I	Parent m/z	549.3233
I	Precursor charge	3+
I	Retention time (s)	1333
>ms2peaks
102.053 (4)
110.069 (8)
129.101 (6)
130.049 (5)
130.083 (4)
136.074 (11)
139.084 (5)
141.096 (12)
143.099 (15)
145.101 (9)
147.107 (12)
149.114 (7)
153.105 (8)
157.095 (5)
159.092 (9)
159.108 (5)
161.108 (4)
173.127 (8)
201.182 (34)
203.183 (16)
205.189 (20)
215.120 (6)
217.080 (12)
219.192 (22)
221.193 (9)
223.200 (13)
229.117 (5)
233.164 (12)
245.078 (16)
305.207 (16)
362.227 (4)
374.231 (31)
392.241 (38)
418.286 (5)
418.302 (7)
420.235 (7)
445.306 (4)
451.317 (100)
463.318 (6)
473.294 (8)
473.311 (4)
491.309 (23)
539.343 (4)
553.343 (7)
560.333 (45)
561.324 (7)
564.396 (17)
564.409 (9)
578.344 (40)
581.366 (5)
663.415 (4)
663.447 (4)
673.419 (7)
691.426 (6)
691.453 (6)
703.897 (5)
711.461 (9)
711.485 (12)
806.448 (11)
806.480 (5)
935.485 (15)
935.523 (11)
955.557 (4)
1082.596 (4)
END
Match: (itraq8)-SVSINEFLK(itraq8) picked at isotope +1
P(correct): 90%
Other contenders: -
Modified residues: an iTRAQ 8-plex tag on the N-terminus and an iTRAQ 8-plex tag on K9
Molecular formula: C61[13C]14H125N17[15N]2O21
Monoisotopic mass: 1643.9708 Da
Residues the ladder does not order: N5-E6
Assignments: 451.317 (y1), 564.396 (y2), 711.461 (y3), 392.241 (b1), 491.309 (b2), 578.344 (b3), 691.426 (b4), 473.294 (b2-H2O), 560.333 (b3-H2O), 673.419 (b4-H2O), 463.318 (a2), 102.053 (immonium E), 305.207 (whole tag)

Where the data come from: The specimen is from Arachis hypogaea. Proteolysis was carried out with trypsin. Instrument: TripleTOF 5600.